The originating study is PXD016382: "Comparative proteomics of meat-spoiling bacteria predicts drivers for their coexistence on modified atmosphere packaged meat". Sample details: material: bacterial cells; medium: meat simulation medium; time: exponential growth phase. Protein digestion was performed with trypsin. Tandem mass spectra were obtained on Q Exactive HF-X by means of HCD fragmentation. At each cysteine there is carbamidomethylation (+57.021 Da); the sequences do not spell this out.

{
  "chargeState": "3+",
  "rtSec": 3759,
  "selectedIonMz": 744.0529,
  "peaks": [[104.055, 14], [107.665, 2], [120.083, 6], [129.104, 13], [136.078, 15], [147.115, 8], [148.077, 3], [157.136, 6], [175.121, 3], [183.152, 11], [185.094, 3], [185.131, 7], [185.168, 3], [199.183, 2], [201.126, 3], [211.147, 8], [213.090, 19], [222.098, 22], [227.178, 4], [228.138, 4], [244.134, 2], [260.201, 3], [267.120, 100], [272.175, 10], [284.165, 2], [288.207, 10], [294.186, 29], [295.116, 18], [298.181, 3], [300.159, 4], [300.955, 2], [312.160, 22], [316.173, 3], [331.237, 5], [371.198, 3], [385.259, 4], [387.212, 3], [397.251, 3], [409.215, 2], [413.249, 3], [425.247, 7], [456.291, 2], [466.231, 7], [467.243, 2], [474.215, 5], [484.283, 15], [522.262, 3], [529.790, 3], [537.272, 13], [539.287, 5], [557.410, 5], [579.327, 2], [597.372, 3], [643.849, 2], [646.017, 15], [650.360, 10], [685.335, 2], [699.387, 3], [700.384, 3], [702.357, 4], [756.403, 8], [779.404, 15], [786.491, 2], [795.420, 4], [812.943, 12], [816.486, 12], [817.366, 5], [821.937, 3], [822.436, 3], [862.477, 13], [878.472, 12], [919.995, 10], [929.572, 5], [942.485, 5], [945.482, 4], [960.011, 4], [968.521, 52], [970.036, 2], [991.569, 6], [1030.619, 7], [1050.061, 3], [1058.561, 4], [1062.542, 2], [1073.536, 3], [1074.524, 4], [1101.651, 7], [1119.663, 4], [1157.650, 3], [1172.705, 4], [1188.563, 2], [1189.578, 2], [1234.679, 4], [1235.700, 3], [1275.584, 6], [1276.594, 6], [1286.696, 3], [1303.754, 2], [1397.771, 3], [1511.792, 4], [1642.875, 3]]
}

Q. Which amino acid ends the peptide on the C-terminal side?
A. Lysine (K).

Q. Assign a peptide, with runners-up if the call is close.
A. MYPDVLNYDKLVEIAGDFK
Estimated confidence: 0.99

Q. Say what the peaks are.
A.
y1 147.12
y2 294.19
y3 409.22
y4 466.23
y5 537.27
y6 650.36
y7 779.40
y8 878.47
y9 991.57
y10 1119.66
y11 1234.68
y12^2 699.39
y13 1511.79
y13^2 756.40
y14^2 812.94
y15^2 862.48
y16^2 920.00
y17^2 968.52
y17^3 646.02
y18^2 1050.06
b2 295.12
y1-H2O 129.10
y10-H2O 1101.65
y17-NH3^2 960.01
a2 267.12
int IA-CO 157.14
int PD-CO 185.09
int IA 185.13
int PD 213.09
int LN 228.14
int DK 244.13
int PDV 312.16
int EIAG 371.20
int VEIA 413.25
int PDVL 425.25
int DKLV 456.29
int PDVLN 539.29
int PDVLNY 702.36
immonium M 104.06
immonium F 120.08
immonium Y 136.08